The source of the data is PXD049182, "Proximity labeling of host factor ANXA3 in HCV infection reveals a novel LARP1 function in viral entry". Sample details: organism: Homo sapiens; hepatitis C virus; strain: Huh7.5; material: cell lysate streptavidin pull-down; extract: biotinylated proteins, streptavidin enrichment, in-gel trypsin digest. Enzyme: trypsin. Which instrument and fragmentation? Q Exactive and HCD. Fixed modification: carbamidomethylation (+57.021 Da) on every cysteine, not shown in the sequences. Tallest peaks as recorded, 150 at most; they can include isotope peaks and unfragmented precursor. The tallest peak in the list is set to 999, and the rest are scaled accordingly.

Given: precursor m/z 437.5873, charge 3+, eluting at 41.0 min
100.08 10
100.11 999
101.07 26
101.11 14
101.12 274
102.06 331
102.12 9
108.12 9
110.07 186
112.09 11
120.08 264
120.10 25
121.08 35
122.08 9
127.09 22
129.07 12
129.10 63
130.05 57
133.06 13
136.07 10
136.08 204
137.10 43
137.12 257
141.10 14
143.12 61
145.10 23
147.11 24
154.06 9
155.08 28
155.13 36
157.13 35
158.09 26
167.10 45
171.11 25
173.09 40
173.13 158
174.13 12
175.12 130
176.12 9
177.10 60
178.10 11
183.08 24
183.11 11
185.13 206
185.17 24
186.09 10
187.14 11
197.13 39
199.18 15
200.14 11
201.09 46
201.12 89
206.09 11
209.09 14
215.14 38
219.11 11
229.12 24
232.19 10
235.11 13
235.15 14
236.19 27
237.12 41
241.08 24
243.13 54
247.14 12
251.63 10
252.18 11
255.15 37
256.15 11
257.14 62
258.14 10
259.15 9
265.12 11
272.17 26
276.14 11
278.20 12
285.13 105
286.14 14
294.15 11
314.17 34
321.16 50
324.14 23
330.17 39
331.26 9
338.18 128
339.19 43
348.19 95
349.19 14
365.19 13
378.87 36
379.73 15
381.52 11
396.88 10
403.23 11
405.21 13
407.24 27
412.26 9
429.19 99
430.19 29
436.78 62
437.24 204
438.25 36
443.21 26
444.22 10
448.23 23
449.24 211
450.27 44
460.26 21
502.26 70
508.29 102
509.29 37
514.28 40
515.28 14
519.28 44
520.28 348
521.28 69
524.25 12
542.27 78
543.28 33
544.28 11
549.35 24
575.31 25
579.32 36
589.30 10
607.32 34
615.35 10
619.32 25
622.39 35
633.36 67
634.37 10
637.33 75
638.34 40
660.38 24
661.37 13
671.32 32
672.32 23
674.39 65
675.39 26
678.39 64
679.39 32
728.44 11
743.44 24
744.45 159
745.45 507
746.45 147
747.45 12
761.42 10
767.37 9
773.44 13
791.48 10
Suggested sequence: VK[Label:13C(6)15N(2)]LEAEIATYR[Label:13C(6)15N(4)]
Reliability: 99%
Other contenders: -
Modified residues: a heavy SILAC label on K2 and a heavy SILAC label on R11 | Molecular formula: C46[13C]12H97N9[15N]6O18 | Precursor mass error: +3.0 ppm | Intensity explained: 22% | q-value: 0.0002 | Observed mass: 1309.740 Da
Fragment assignments: 102.06 E immonium, 136.08 Y immonium, 185.13 y1, 236.19 b2, 251.63 y4-H2O^2, 331.26 b3-H2O, 348.19 y2, 349.19 y2 iso1, 449.24 y3, 502.26 y4-H2O, 520.28 y4, 521.28 y4 iso1, 549.35 b5, 615.35 y5-H2O, 633.36 y5, 634.37 y5 iso1, 660.38 b6-H2O, 661.37 b6-NH3, 678.39 b6, 679.39 b6 iso1, 791.48 b7